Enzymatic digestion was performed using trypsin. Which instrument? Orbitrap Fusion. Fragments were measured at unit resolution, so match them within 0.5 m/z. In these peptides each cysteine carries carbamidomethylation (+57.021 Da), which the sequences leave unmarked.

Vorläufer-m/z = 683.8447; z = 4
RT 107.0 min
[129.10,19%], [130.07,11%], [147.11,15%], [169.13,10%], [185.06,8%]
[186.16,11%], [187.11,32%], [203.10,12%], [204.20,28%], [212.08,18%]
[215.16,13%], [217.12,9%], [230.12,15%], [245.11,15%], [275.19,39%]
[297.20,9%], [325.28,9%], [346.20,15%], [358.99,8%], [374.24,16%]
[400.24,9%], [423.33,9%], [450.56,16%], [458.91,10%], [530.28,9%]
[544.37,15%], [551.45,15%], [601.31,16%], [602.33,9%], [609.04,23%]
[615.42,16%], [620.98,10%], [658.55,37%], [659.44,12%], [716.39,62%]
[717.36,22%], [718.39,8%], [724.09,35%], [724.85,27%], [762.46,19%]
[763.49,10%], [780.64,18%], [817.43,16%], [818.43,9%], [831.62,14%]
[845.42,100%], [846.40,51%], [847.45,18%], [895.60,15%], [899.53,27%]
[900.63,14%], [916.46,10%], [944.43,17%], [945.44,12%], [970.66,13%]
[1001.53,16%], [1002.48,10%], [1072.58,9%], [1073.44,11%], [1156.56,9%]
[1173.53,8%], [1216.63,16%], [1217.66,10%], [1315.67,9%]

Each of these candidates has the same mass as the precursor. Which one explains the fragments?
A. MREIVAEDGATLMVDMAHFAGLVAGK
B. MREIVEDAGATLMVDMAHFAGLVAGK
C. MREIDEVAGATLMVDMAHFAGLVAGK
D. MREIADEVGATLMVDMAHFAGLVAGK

Select D (MREIADEVGATLMVDMAHFAGLVAGK). b and y ions that find a matching peak: 22 for A, 24 for B, 23 for C and 27 for D.

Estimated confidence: 0.99
Labelled peaks: 129.10 is y1-H2O | 147.11 is y1 | 186.16 is y2-H2O | 187.11 is y2-NH3 | 204.20 is y2 | 275.19 is y3 | 374.24 is y4 | 423.33 is b7(2+) | 530.28 is b4 | 544.37 is y6 | 551.45 is y11(2+) | 601.31 is b5 | 609.04 is y12(2+) | 615.42 is y7 | 658.55 is y13(2+) | 716.39 is b6 | 717.36 is b6+i | 724.09 is y14(2+) | 762.46 is y8 | 763.49 is y8+i | 780.64 is y15(2+) | 817.43 is a7 | 845.42 is b7 | 846.40 is b7+i | 899.53 is y9 | 900.63 is y9+i | 916.46 is a8 | 944.43 is b8 | 945.44 is b8+i | 970.66 is y10 | 1001.53 is b9 | 1002.48 is b9+i | 1072.58 is b10 | 1156.56 is b11-NH3 | 1173.53 is b11 | 1216.63 is y12 | 1217.66 is y12+i | 1315.67 is y13